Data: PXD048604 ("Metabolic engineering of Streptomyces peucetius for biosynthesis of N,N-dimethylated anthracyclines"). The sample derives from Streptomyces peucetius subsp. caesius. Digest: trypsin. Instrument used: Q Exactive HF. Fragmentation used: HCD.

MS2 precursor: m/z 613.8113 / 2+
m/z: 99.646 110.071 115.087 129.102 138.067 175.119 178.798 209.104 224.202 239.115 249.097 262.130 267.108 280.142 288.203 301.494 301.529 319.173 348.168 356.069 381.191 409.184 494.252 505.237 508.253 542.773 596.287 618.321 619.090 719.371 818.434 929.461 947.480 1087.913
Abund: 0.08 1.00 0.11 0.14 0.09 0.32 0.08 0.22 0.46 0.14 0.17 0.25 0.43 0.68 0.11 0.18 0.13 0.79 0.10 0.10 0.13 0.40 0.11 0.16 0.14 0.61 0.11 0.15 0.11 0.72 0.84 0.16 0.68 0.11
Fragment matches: imm(H) (110.07), y8 (818.43), y3 (319.17), y7 (719.37), y9 (947.48), b3 (280.14), y10 2+ (542.77), internal HE (267.11), b4 (409.18), y1 (175.12), b3-H2O (262.13), internal AH (209.10), internal HE-H2O (249.10), y5 (505.24), y9-H2O (929.46), y6 (618.32), b5 (508.25), internal HE-CO (239.12), a4 (381.19), a2 (115.09)
Top candidate: AAHEVTLADGSR
Match confidence: 0.99
Mods: none | Elemental formula: C50H83N17O19 | Calculated monoisotopic mass: 1225.6051 Da | Mass error: +2.4 ppm | Bonds covered: 8 of 11 | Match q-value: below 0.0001 | Order taken from the database: A8-D9, G10-S11